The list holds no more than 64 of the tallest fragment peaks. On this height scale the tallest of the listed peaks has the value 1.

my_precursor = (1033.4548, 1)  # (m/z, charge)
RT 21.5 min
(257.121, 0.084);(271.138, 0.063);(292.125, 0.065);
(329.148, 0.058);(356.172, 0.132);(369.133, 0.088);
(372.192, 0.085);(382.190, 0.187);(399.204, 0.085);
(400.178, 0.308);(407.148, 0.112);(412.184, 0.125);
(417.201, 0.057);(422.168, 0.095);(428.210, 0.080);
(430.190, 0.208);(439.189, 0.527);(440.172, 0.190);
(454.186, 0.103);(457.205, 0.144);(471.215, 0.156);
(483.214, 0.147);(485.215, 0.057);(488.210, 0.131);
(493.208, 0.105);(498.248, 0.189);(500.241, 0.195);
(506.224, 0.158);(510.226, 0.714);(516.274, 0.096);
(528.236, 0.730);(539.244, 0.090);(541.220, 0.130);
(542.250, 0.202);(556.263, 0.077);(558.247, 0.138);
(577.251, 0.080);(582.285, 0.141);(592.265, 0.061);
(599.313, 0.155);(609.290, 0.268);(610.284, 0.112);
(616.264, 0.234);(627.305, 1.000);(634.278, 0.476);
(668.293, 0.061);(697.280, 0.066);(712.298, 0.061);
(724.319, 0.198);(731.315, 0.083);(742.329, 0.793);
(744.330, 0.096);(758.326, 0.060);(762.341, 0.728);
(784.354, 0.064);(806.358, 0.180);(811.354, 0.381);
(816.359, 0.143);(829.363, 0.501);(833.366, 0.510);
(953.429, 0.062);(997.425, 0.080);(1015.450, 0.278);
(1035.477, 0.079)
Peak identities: 292.125 is y2 +SW | 407.148 is y3 +D | 506.224 is y4 +V | 577.251 is y5 +A | 634.278 is y6 +G | 762.341 is y7 +Q | 833.366 is y8 +A | 400.178 is b4 | 457.205 is b5 +G | 528.236 is b6 +A | 627.305 is b7 +V | 742.329 is b8 +D | 829.363 is b9 +S | 488.210 is y4-H2O | 616.264 is y6-H2O | 744.330 is y7-H2O | 816.359 is y8-NH3 | 439.189 is b5-H2O | 440.172 is b5-NH3 | 510.226 is b6-H2O | 609.290 is b7-H2O | 610.284 is b7-NH3 | 724.319 is b8-H2O | 811.354 is b9-H2O | 500.241 is a6 | 599.313 is a7 | 1015.450 is precursor-H2O | 257.121 is int(AQG) | 271.138 is int(AAQ)
Peptide candidates: {"EAAQGAVDSW": 0.99}
Monoisotopic mass: 1032.4512 Da; Explained intensity: 72%; Bonds covered: 8 of 9; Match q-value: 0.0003; Protein match: Nesprin-2 (SYNE2, Q8WXH0); Location: 6643-6652; Taxon: Homo sapiens

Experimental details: The sample analysed here came from Homo sapiens. Sample preparation did not include digestion with a protease. Which instrument? Bruker Daltonics timsTOF series.